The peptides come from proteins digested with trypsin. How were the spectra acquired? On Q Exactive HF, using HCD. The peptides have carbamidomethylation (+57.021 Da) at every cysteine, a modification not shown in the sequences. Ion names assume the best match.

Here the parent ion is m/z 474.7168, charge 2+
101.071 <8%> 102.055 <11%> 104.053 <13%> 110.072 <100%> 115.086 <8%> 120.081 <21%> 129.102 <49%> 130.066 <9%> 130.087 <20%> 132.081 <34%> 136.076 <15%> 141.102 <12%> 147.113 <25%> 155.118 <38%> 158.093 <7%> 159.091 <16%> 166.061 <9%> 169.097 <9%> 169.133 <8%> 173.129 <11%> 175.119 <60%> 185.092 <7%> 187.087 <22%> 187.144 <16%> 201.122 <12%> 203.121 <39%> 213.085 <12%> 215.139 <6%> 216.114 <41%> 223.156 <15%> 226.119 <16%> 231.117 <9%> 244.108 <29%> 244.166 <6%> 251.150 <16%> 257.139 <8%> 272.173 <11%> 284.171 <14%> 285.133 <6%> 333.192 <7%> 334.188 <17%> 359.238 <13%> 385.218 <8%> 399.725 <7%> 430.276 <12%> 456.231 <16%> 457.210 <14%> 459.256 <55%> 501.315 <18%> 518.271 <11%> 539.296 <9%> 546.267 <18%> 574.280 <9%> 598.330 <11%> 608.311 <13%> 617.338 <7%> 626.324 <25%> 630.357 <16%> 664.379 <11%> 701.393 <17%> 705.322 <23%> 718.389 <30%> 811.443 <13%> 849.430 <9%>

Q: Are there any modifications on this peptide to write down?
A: No reportable modification.

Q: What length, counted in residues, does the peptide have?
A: Residue count: 8.

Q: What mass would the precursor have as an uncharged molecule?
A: 947.419 Da, from (m/z − 1.00728) × 2.

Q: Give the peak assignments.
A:
m/z 147.113: y1+
m/z 459.256: y4+
m/z 574.280: y5+
m/z 705.322: y6+
m/z 244.108: b2+
m/z 129.102: y1-H2O+
m/z 130.087: y1-NH3+
m/z 216.114: a2+
m/z 101.071: Q immonium
m/z 104.053: M immonium
m/z 159.091: W immonium

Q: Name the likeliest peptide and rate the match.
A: GWMDPQSK - 99%
Likely co-fragmented peptide: RVEPGSPAEAAALR/3 at m/z 475.26, with y1+ 175.119, y3+ 359.238, b3+ 385.218, y4+ 430.276, y5+ 501.315, b5+ 539.296, b6+ 626.324, y6+ 630.357, y7+ 701.393